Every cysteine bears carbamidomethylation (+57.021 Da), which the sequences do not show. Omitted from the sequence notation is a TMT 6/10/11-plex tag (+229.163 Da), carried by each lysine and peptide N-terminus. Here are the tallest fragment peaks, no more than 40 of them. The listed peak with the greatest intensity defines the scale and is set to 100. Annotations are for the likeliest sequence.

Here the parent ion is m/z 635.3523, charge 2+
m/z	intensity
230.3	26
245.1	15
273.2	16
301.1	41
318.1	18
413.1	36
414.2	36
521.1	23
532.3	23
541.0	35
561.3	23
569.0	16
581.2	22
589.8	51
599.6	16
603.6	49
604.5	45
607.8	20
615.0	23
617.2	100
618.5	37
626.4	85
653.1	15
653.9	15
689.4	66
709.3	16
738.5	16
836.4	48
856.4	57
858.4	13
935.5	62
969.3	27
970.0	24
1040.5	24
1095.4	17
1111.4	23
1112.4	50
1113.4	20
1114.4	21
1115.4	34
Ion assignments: 626.4 precursor-H2O++; 689.4 b4; 935.5 b6; 856.4 y6; 836.4 b5; 301.1 b1; 414.2 b2; 561.3 b3; 581.2 y4; 318.1 y2-NH3; 273.2 a1; 709.3 y5
Peptide matches:
* AIFQFVCR (confidence 99%)
Molecular formula: C56[13C]4H93N14[15N]O13S
Share of listed intensity explained: 38%
Order not fixed by the main ion series: C7-R8

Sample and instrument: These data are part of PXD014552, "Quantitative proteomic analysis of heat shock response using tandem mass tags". Taxonomy: Saccharomyces cerevisiae. The sample: run type: fraction series; method: TMT 2-plex, multinotch SPS-MS3, Orbitrap Fusion; fraction: super-fraction 7. Fragments were measured at unit resolution, so match them within 0.5 m/z.